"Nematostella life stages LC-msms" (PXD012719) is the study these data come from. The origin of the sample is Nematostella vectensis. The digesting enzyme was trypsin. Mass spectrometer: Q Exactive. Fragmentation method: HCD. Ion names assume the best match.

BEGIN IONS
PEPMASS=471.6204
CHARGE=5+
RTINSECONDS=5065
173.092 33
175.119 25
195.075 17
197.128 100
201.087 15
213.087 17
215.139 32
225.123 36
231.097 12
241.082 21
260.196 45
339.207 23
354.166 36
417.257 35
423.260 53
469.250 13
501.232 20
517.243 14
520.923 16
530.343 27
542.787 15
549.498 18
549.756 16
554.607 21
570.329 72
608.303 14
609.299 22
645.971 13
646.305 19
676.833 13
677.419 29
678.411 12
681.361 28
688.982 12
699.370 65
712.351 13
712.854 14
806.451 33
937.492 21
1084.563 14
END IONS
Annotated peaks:
175.12 → y1
339.21 → y5^2
417.26 → y3
469.25 → y7^2
520.92 → y12^3
530.34 → y4
542.79 → y8^2
554.61 → y13^3
608.30 → y9^2
676.83 → y10^2
712.35 → y11^2
712.85 → y11^2 iso1
806.45 → y6
937.49 → y7
1084.56 → y8
Sequence: AAEEEYTHAHMFMEFLNKR - 99%
Theoretical neutral mass: 2353.0620 Da
From protein: Ferritin (NEMVEDRAFT_v1g208427, A7S8I5)
Residues: 131-149
Species: Nematostella vectensis
Precursor neutral mass: 2353.066 Da
Residues whose order the peaks leave open: A1-Y6, N17-K18